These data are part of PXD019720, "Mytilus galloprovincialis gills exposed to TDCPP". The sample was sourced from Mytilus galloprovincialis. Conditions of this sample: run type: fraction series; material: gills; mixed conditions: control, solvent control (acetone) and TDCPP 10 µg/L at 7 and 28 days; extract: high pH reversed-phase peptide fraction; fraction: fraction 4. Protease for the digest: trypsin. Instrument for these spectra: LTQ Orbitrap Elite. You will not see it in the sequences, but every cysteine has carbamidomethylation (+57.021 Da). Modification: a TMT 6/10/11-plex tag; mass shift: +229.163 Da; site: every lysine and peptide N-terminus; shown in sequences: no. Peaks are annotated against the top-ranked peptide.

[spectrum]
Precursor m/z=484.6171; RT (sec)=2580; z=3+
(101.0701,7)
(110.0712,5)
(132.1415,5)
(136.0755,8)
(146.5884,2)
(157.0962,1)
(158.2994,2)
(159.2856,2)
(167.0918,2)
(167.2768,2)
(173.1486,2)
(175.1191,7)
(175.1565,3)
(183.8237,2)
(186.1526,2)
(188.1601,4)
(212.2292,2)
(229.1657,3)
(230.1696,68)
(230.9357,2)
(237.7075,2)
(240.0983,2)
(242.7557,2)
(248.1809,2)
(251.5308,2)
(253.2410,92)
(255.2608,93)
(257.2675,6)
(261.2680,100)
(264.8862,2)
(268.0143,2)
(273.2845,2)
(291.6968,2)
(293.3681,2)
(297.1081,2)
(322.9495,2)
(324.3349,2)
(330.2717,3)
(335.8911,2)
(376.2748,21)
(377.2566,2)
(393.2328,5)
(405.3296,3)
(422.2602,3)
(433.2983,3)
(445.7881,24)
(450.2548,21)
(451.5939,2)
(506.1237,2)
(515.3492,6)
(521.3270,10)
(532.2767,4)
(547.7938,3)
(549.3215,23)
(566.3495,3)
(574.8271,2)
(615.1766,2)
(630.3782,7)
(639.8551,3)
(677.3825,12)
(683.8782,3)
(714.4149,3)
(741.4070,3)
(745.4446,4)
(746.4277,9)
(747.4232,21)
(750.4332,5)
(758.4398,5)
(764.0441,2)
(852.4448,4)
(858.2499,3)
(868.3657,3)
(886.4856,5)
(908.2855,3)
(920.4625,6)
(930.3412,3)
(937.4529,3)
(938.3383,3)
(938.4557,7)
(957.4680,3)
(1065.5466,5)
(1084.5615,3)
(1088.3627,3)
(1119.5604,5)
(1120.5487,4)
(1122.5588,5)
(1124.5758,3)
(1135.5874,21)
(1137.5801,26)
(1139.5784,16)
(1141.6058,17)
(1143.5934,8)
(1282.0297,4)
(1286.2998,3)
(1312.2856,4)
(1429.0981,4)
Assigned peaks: y1 +K = 376.27; b1 +Y = 393.23; b2 +G = 450.25; b3 +V = 549.32; b4 +Q = 677.38; b6 +QD = 920.46; y2-NH3 = 515.35; y3-NH3 = 630.38; y4-NH3 = 758.44; y5-NH3 = 886.49; a2 = 422.26; a3 = 521.33; imm Q = 101.07; imm Y = 136.08; cleaved tag = 230.17
Interpretation: YGVQQDRK (98%)
Elemental formula: C58[13C]8H108N16[15N]2O18
Theoretical neutral mass: 1450.8298 Da
Intensity explained: 25%
Protein match: Cortactin (MGAL_10B060792, A0A8B6BP95)
Protein's organism: Mytilus galloprovincialis
Observed mass: 1450.829 Da
Stretches of unproven order: Q5-D6